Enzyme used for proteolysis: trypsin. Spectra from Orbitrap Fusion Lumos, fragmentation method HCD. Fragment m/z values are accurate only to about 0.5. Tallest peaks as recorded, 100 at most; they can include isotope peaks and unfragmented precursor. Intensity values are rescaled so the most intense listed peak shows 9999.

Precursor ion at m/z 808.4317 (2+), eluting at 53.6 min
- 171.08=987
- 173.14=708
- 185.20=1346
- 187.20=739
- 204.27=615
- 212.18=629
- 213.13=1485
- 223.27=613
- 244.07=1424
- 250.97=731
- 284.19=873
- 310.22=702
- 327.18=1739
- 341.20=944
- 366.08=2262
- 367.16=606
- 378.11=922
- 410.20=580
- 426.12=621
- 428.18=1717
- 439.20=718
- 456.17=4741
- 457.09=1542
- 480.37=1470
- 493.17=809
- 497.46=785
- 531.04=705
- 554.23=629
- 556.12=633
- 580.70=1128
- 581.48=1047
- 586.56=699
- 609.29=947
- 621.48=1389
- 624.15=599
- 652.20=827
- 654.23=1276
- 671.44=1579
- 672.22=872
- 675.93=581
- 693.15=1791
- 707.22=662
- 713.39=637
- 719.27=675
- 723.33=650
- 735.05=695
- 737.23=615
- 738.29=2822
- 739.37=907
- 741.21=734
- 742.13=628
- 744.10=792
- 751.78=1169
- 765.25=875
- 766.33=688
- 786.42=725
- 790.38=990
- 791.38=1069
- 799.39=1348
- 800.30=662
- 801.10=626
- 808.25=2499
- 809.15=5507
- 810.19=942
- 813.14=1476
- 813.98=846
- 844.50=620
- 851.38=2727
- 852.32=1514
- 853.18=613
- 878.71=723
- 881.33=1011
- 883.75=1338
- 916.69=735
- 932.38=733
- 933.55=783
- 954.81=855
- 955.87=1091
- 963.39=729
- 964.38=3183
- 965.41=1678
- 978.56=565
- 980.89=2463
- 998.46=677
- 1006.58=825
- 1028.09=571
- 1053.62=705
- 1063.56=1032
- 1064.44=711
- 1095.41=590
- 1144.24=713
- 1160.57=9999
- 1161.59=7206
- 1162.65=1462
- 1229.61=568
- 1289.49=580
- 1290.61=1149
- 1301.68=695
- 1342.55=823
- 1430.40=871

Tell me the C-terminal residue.
Arginine, written R.

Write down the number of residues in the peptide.
Number of residues: 14.

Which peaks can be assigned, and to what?
y1 at 185.20 | y2 at 284.19 | y4 at 480.37 | y5 at 609.29 | y6 at 738.29 | y7 at 851.38 | y8 at 964.38 | y9 at 1063.56 | y10 at 1160.57 | b2 at 213.13 | b3 at 327.18 | b4 at 456.17 | b6 at 652.20 | b7 at 765.25 | b3-NH3 at 310.22 | b4-NH3 at 439.20 | a4 at 428.18 | a6 at 624.15 | precursor-H2O 2+ at 799.39 | b4 M+1 at 457.09 | y6 M+1 at 739.37 | y7 M+1 at 852.32 | y8 M+1 at 965.41 | y9 M+1 at 1064.44 | y10 M+1 at 1161.59

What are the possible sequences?
DPNEPVLLEEPVVR[Label:13C(6)15N(4)]
Reliability: 0.99
Runners-up: nothing close

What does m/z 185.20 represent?
At m/z 185.20: y1, corresponding to the last residue (R), charge 1+.